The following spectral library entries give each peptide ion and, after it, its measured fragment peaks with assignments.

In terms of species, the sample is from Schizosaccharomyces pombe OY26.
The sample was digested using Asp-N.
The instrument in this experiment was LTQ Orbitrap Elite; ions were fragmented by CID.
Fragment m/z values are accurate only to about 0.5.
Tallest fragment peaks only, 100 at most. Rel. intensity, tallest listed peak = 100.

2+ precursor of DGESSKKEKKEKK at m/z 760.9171
240.25,6
275.20,3 "y2"
368.15,6
371.26,3
386.35,9 "y6-H2O++ or y3-H2O"
404.45,5
458.31,4
473.38,3
494.19,3
496.23,4
514.39,13 "y4-H2O or y8-H2O++"
515.18,4
528.89,4
532.18,3
533.11,6
537.84,10
558.01,6
559.42,7
566.74,10 "y9++"
571.29,3
582.49,3
588.43,4
592.41,4
593.36,9
598.71,4
601.55,17 "y10-H2O++"
605.28,3
606.13,6
610.42,23 "y10++"
611.20,3
614.90,12
616.28,5
617.51,4
621.61,6
623.73,19
625.41,6
630.56,38
639.51,11
642.41,3 "y5-H2O"
643.46,7 "y5-NH3"
647.02,9
648.84,3
649.76,5
653.23,7
660.48,13 "y5"
661.40,9
666.97,5
670.66,13
675.18,3
676.67,3
678.91,8
679.52,28
685.75,8
688.03,100 "b12++"
694.59,38 "y12-H2O++"
696.97,39
699.23,3
703.47,60 "y12++"
704.07,15
710.34,3
715.34,3 "b7-NH3"
721.28,3
722.13,4
725.19,4
726.51,6
728.25,4
732.62,3
733.64,6
734.69,8
771.39,9 "y6-H2O"
772.81,3
789.41,11 "y6"
790.60,4 "y6 isotope"
825.52,3
826.57,3
843.45,6 "b8-H2O"
861.34,11 "b8"
874.44,4
899.58,9 "y7-H2O"
900.75,4 "y7-H2O isotope"
917.53,18 "y7"
918.75,5
984.70,3
989.50,12 "b9"
990.68,4 "b9 isotope"
992.64,3
1002.62,4
1045.94,4
1046.84,3
1099.64,4 "b10-H2O"
1113.66,4
1117.57,11 "b10"
1118.48,9 "b10 isotope"
1133.19,5
1219.89,3
1228.59,8 "b11-H2O"
1246.72,8 "b11"
1247.62,9
1357.89,4
1375.58,3
Match confidence: 99%

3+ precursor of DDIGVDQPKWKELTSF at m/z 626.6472
201.16,1
230.99,2
344.14,2
383.18,1
401.13,1
408.12,2
488.24,1
500.22,2 "b5"
538.69,1
550.23,13 "y14+++"
561.26,1
562.17,1
563.08,1
565.58,2
568.60,2
572.39,1
575.65,1
577.39,1
579.48,1
580.53,1
582.49,2
585.73,2
591.63,2
593.16,2
593.83,1
597.60,2
598.44,1
600.58,12
641.84,2 "b11++"
643.23,2
644.58,1
647.53,1
655.39,2
658.16,2
660.33,1
662.05,1
666.16,2
668.95,2
670.63,2
674.02,1
675.25,1
678.54,2
679.17,8
680.94,2 "y11-H2O++"
682.33,2
685.36,3
686.86,1
688.82,1
690.15,21 "y11++"
692.62,4
693.56,2
696.07,2
698.51,1
701.66,5
705.74,1
707.62,1
709.33,1
711.40,2
712.58,1
714.47,2
715.57,2
716.89,11
718.30,1
721.19,1
722.42,2
725.00,2
730.93,1
733.84,1
734.98,1
736.05,1
737.01,1
739.77,14 "y12++"
743.34,1
747.88,1
749.17,1
751.21,1
754.25,3
755.91,1
756.73,5
758.65,3
759.86,20
763.85,1
766.30,1
767.49,2
768.23,100 "y13++"
769.67,2
774.48,1
784.96,1
796.05,1
798.57,1
807.49,1
813.78,1
824.13,4
824.86,26 "y14++"
831.59,3
848.36,1
857.04,2
Match confidence: 99%

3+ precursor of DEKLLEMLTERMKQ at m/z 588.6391
229.27,11
396.82,13
450.74,14
453.21,11
468.28,12
473.20,12
484.13,13
486.30,16 "b4"
487.14,14
501.37,12
502.03,13
507.45,37 "y12+++"
509.76,15
519.00,36 "y8++"
533.29,23
538.64,31
543.17,18
544.46,100
545.19,49
546.93,11
550.63,74 "y13+++"
552.02,16
553.12,29
557.63,15
558.42,13
560.31,17
561.83,12
599.46,14 "b5"
601.30,11
602.98,18
605.73,15
609.74,14
618.06,13
618.86,25
619.56,12
622.38,14
623.60,16
624.59,13
631.92,13
636.22,11
636.95,19
638.50,16
640.19,54 "y10++"
641.25,14
642.87,12
643.64,13
646.61,43
647.79,14
650.80,12
652.99,16
654.63,17
655.62,13
656.96,18
657.97,14
661.95,14
663.10,16
664.70,17
669.04,12
670.51,12
672.33,11
673.23,13
673.95,15
674.88,17
676.86,26
678.96,19
679.89,24 "b11++"
686.47,14
687.79,78
691.43,23 "y5"
692.99,20
696.47,78 "y11++"
697.29,50
702.65,12
704.34,13
708.35,16
710.49,12
711.36,18
712.29,13
712.91,17
714.07,16
728.23,26
736.01,17
738.20,20
743.35,15
745.51,14 "b12++"
746.73,11
752.10,30
754.47,19
760.68,56 "y12++"
766.56,11
768.12,25
775.55,14
792.46,41 "y6"
793.36,16 "y6 isotope"
809.50,43 "b13++"
810.49,12
818.52,12
819.65,12
859.66,16
890.39,12
Match confidence: 99%

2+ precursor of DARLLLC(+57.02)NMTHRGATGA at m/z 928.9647
362.31,2
654.19,3
658.30,5
659.37,3
669.31,3 "y7"
675.57,2
678.62,2
682.31,3 "b6"
684.20,5
695.27,3
696.59,2
702.28,3
703.89,3
719.13,3
720.68,3
732.92,4
738.83,2
739.72,5
743.77,2
747.04,4
748.67,2
749.58,4
753.23,4
756.96,4
761.29,2
762.39,4
770.26,4
788.29,3
791.24,3
796.72,4
804.21,2
805.30,5
812.28,5
814.17,4
818.39,3
820.31,3
825.28,3
826.07,6
828.26,6
831.63,2
833.36,3
834.35,4
835.95,7
836.67,2
838.30,2
841.50,3
844.64,5
847.81,2
849.60,8
850.59,2
854.03,10
858.83,3
860.69,2
863.08,18
867.45,5
870.12,2
870.74,2
871.60,100 "y16++"
872.68,2
873.50,4
874.42,3
875.93,8 "b16-NH3++ or b16-H2O++"
882.54,4
883.99,14
885.27,6
889.13,6
890.25,9
892.57,3
893.56,15
895.54,4
896.25,6
897.67,4
898.45,6
899.24,4
901.34,4 "y9"
902.12,4
984.63,4
997.21,3
1015.44,4 "y10"
1017.56,4
1032.54,5
1047.38,2
1050.51,9
1056.60,2
1057.60,3
1087.35,3
1105.11,4
1131.50,2
1145.69,2
1163.37,3
1164.32,3
1170.52,2 "b10-H2O"
1173.53,2
1175.44,5 "y11"
1176.64,4 "y11 isotope"
1210.09,2
1250.37,3
1325.73,2 "b11"
1401.77,5 "y13"
1514.77,2 "y14"
Match confidence: 99%